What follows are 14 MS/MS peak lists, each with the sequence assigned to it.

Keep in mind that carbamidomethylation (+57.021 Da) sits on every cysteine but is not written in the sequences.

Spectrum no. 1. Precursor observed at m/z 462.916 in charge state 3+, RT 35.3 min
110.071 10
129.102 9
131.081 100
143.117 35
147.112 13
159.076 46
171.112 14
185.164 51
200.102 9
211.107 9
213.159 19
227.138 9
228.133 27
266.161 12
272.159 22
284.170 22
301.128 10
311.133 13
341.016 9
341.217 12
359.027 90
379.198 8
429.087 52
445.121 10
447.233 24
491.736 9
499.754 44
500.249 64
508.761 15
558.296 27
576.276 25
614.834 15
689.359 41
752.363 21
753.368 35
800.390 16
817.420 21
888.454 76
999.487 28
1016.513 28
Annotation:
147.11	y1
284.17	y2
447.23	y3
576.28	y4
689.36	y5
817.42	y6
888.45	y7
1016.51	y8
508.76	y8++
558.30	y9++
614.83	y10++
159.08	b2
272.16	b3
129.10	y1-H2O
266.16	y2-H2O
800.39	y6-NH3
999.49	y8-NH3
499.75	y8-H2O++
500.25	y8-NH3++
131.08	a2
185.16	internal LV-CO
200.10	internal QA
213.16	internal LV
228.13	internal VQ
301.13	internal YH
341.22	internal LVQ
110.07	imm. H
Proposed peptide: SALVQAQLEYHK (0.99)
Backbone bonds with an ion: 10 of 11

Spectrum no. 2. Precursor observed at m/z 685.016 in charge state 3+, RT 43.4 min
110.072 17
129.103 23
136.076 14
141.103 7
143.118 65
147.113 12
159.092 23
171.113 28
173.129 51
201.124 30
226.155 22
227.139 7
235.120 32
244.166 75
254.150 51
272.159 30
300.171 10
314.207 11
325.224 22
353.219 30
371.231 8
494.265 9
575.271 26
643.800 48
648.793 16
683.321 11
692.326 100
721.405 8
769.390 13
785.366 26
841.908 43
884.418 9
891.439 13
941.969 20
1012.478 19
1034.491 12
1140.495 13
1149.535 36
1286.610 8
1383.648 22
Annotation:
147.11	y1
244.17	y2
494.27	y4
769.39	y6
884.42	y7
1012.48	y8
1149.54	y9
575.27	y9++
643.80	y10++
1383.65	y11
692.33	y11++
785.37	y12++
841.91	y13++
891.44	y14++
941.97	y15++
171.11	b2
272.16	b3
371.23	b4
129.10	y1-H2O
226.16	y2-H2O
227.14	y2-NH3
683.32	y11-H2O++
254.15	b3-H2O
353.22	b4-H2O
143.12	a2
173.13	internal TV-CO
201.12	internal TV
235.12	internal PH
300.17	internal LW
314.21	internal LTV
110.07	imm. H
136.08	imm. Y
159.09	imm. W
Proposed peptide: GLTVLWPHHQDFQSYPK (0.99)
Backbone bonds with an ion: 13 of 16

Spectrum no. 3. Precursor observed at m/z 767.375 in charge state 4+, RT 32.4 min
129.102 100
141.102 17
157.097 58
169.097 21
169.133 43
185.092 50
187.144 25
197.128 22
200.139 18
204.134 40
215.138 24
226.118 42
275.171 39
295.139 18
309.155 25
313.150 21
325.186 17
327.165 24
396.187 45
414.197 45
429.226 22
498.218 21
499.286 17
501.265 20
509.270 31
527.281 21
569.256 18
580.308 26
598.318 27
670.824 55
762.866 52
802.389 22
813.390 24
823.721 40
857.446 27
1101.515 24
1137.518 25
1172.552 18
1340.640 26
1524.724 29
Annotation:
204.13	y2
275.17	y3
501.27	y5
857.45	y8
429.23	y8++
1101.52	y10
1172.55	y11
1340.64	y13
670.82	y13++
1524.72	y15
762.87	y15++
813.39	y16++
823.72	y24+++
185.09	b2
313.15	b3
414.20	b4
527.28	b5
598.32	b6
295.14	b3-H2O
396.19	b4-H2O
509.27	b5-H2O
580.31	b6-H2O
157.10	a2
499.29	a5
141.10	internal AP-CO
169.10	internal AP
169.13	internal PV-CO
187.14	internal TL-CO
197.13	internal PV
200.14	internal AK
215.14	internal TL
226.12	internal PQ
309.16	internal PQT-H2O
325.19	internal APVG
327.17	internal PQT
498.22	internal PVGED
569.26	internal PVGEDA
Proposed peptide: SPQTLAPVGEDAM[Oxidation]KTPSPAAEDAREPEAKG (0.90)
Backbone bonds with an ion: 14 of 29

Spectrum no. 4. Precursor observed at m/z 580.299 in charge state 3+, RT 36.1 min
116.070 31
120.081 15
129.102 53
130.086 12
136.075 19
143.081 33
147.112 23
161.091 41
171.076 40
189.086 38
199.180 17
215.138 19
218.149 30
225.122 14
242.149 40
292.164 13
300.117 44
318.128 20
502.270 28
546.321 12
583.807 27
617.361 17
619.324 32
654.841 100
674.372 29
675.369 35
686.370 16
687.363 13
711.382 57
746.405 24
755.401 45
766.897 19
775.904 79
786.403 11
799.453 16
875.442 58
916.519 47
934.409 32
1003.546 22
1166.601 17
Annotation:
147.11	y1
218.15	y2
546.32	y5
617.36	y6
746.41	y7
875.44	y8
1003.55	y9
502.27	y9++
1166.60	y10
583.81	y10++
619.32	y11++
654.84	y12++
711.38	y13++
775.90	y14++
189.09	b2
318.13	b3
129.10	y1-H2O
130.09	y1-NH3
766.90	y14-H2O++
171.08	b2-H2O
300.12	b3-H2O
161.09	a2
143.08	internal AA
215.14	internal TI
292.16	internal YK
136.08	imm. Y
Proposed peptide: STELAAYKEEANTIAK (0.99)
Backbone bonds with an ion: 12 of 15

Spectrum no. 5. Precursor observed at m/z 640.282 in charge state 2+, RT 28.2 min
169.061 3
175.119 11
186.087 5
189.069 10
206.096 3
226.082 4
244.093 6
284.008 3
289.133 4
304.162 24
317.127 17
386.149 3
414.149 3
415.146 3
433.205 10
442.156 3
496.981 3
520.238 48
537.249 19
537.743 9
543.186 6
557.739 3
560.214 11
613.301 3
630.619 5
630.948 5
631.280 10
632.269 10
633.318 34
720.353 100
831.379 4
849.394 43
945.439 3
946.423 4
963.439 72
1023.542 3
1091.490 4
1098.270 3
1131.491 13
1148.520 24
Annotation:
175.12	y1
304.16	y2
433.21	y3
520.24	y4
633.32	y5
720.35	y6
849.39	y7
963.44	y8
1091.49	y9
1148.52	y10
189.07	b2
317.13	b3
560.21	b5
831.38	y7-H2O
537.25	y9-H2O++
537.74	y9-NH3++
1131.49	y10-NH3
414.15	b4-NH3
543.19	b5-NH3
289.13	a3
631.28	prec-H2O++
186.09	internal GQ
226.08	internal NE-H2O
244.09	internal NE
Proposed peptide: MGQNESLSEER (0.99)
Backbone bonds with an ion: 10 of 10

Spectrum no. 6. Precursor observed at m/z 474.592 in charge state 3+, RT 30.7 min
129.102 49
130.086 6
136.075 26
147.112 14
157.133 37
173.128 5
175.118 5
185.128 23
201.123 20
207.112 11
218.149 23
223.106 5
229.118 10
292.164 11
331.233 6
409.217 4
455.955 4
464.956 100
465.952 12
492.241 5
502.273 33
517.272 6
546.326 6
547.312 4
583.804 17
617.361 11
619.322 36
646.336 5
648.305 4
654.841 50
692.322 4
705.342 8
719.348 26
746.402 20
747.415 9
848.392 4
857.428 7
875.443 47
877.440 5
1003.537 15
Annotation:
147.11	y1
218.15	y2
331.23	y3
546.33	y5
617.36	y6
746.40	y7
875.44	y8
1003.54	y9
502.27	y9++
583.80	y10++
619.32	y11++
654.84	y12++
185.13	b2
129.10	y1-H2O
130.09	y1-NH3
201.12	y2-NH3
857.43	y8-H2O
157.13	a2
292.16	internal YK
492.24	internal AYKE
136.08	imm. Y
Proposed peptide: LAAYKEEANTIAK (0.99)
Backbone bonds with an ion: 11 of 12

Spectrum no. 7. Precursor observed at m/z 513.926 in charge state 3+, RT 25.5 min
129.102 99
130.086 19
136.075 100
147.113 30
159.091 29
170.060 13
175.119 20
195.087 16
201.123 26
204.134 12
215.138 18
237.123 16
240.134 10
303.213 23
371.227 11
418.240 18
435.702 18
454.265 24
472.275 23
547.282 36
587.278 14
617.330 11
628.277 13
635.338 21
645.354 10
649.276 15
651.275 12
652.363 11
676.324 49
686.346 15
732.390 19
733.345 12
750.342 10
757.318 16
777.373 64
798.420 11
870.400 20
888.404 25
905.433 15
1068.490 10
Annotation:
147.11	y1
303.21	y2
418.24	y3
547.28	y4
676.32	y5
777.37	y6
905.43	y7
1068.49	y8
371.23	b3
472.28	b4
635.34	b5
129.10	y1-H2O
130.09	y1-NH3
888.40	y7-NH3
240.13	b2-H2O
454.27	b4-H2O
617.33	b5-H2O
215.14	internal LT
136.08	imm. Y
Proposed peptide: KELTYQTEEDRK (0.99)
Backbone bonds with an ion: 9 of 11

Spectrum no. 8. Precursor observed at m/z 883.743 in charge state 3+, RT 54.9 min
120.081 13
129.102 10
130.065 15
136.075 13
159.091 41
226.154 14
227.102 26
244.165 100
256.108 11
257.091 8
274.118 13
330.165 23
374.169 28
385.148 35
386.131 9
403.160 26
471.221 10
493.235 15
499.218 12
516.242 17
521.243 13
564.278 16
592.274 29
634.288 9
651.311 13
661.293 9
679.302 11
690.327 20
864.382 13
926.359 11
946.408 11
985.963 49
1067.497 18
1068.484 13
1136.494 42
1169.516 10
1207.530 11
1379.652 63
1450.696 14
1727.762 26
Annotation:
244.17	y2
1169.52	y10
1379.65	y12
690.33	y12++
1450.70	y13
985.96	y17++
1067.50	y18++
274.12	b2
403.16	b3
516.24	b4
679.30	b5
129.10	y1-H2O
226.15	y2-H2O
256.11	b2-H2O
385.15	b3-H2O
661.29	b5-H2O
651.31	a5
227.10	internal PE
330.17	internal SEL
374.17	internal PEF
592.27	internal PEFFA
120.08	imm. F
136.08	imm. Y
159.09	imm. W
Proposed peptide: WSELYPEFFAPLTQNQSHDDPK (0.90)
Backbone bonds with an ion: 8 of 21

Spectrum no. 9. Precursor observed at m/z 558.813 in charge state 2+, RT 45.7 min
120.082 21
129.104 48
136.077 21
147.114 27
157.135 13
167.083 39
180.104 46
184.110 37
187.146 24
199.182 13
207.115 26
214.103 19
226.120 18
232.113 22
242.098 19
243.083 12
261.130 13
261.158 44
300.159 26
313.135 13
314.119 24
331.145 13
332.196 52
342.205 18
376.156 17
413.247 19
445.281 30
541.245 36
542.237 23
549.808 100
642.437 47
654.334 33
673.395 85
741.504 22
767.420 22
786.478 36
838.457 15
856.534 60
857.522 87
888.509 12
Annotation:
147.11	y1
261.16	y2
332.20	y3
445.28	y4
673.40	y6
786.48	y7
857.52	y8
331.15	b3
129.10	y1-H2O
242.10	b2-H2O
243.08	b2-NH3
313.14	b3-H2O
314.12	b3-NH3
541.25	b5-H2O
542.24	b5-NH3
654.33	b6-H2O
767.42	b7-H2O
838.46	b8-H2O
232.11	a2
549.81	prec-H2O++
300.16	internal ALD
342.21	internal LDL
413.25	internal ALDL
Proposed peptide: QMALDLLANK (0.99)
Backbone bonds with an ion: 7 of 9

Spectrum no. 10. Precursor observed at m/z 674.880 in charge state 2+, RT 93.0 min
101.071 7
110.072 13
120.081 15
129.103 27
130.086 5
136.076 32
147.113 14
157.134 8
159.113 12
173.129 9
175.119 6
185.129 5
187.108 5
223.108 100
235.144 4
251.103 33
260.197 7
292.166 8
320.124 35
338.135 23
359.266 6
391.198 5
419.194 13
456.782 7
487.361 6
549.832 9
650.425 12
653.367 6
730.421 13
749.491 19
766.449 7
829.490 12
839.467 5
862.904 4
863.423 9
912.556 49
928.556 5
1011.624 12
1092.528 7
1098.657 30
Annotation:
147.11	y1
260.20	y2
359.27	y3
487.36	y4
650.43	y5
749.49	y6
912.56	y7
456.78	y7++
1011.62	y8
1098.66	y9
549.83	y9++
251.10	b2
338.14	b3
129.10	y1-H2O
130.09	y1-NH3
320.12	b3-H2O
419.19	b4-H2O
223.11	a2
159.11	internal SV-CO
187.11	internal SV
292.17	internal YK
136.08	imm. Y
Proposed peptide: SYSVYVYKVLK (0.99)
Backbone bonds with an ion: 9 of 10

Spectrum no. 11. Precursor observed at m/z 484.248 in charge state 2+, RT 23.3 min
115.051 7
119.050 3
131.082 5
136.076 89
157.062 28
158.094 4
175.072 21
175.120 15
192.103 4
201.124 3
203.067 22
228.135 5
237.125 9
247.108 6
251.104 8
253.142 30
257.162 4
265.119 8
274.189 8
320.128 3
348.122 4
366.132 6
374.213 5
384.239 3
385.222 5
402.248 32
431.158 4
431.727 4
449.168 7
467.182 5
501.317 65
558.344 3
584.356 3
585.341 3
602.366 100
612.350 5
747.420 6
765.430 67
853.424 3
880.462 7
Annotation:
175.12	y1
274.19	y2
402.25	y3
501.32	y4
602.37	y5
765.43	y6
880.46	y7
203.07	b2
366.13	b3
467.18	b4
158.09	y1-NH3
257.16	y2-NH3
384.24	y3-H2O
385.22	y3-NH3
584.36	y5-H2O
585.34	y5-NH3
747.42	y6-H2O
374.21	y6-H2O++
431.73	y7-H2O++
348.12	b3-H2O
449.17	b4-H2O
175.07	a2
201.12	internal TV
228.14	internal VQ
237.13	internal YT-CO
247.11	internal YT-H2O
265.12	internal YT
136.08	imm. Y
Proposed peptide: SDYTVQVR (0.99)
Backbone bonds with an ion: 7 of 7

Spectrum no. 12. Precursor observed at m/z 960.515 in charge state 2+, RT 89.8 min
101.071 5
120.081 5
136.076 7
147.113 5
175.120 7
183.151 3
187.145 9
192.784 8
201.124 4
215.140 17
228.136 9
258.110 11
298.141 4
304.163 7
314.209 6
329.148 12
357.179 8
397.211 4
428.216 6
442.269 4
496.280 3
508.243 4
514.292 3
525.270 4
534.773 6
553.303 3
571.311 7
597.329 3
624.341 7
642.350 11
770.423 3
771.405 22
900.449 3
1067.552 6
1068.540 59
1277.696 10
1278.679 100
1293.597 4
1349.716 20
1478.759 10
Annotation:
175.12	y1
304.16	y2
771.41	y7
900.45	y8
1068.54	y10
534.77	y10++
1278.68	y12
1349.72	y13
1478.76	y14
215.14	b2
314.21	b3
442.27	b4
571.31	b5
642.35	b6
553.30	b5-H2O
624.34	b6-H2O
187.15	a2
228.14	internal VQ
258.11	internal QE
298.14	internal EAP
329.15	internal QEA
357.18	internal VQE
428.22	internal VQEA
101.07	imm. Q
Proposed peptide: TLVQEAPIPAEPGALQ[Deamidated]ER (0.99)
Backbone bonds with an ion: 10 of 17

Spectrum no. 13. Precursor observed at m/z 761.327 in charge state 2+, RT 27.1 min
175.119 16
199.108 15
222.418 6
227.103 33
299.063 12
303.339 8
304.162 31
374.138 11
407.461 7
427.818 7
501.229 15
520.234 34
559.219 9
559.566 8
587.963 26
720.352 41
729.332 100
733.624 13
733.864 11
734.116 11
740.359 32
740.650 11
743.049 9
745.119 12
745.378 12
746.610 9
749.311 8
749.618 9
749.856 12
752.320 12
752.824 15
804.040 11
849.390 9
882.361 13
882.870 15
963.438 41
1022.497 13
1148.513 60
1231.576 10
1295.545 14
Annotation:
175.12	y1
304.16	y2
520.23	y4
720.35	y6
849.39	y7
963.44	y8
1148.51	y10
1295.55	y11
227.10	b2
374.14	b3
559.22	b5
199.11	a2
729.33	prec-CH4SO++
752.32	prec-H2O++
752.82	prec-NH3++
Proposed peptide: PEM[Oxidation]GQNESLSEER (0.99)
Backbone bonds with an ion: 8 of 12

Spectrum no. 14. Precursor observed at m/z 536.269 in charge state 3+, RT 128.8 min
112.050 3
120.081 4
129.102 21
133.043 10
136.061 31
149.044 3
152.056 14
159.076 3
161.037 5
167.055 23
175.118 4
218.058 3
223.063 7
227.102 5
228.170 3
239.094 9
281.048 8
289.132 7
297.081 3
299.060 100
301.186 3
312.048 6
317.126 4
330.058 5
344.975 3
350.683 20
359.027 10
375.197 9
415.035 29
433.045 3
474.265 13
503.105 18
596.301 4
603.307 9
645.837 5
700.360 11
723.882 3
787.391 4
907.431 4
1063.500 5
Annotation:
175.12	y1
375.20	y3
474.27	y4
603.31	y5
700.36	y6
350.68	y6++
787.39	y7
1063.50	y9
596.30	y10++
645.84	y11++
723.88	y13++
218.06	b2
317.13	b3
907.43	b8
133.04	a1
289.13	a3
120.08	imm. F
Proposed peptide: CGVVKFESPEVAER (0.99)
Backbone bonds with an ion: 11 of 13

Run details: The sample under study is from Homo sapiens. Fragment ions were generated by HCD.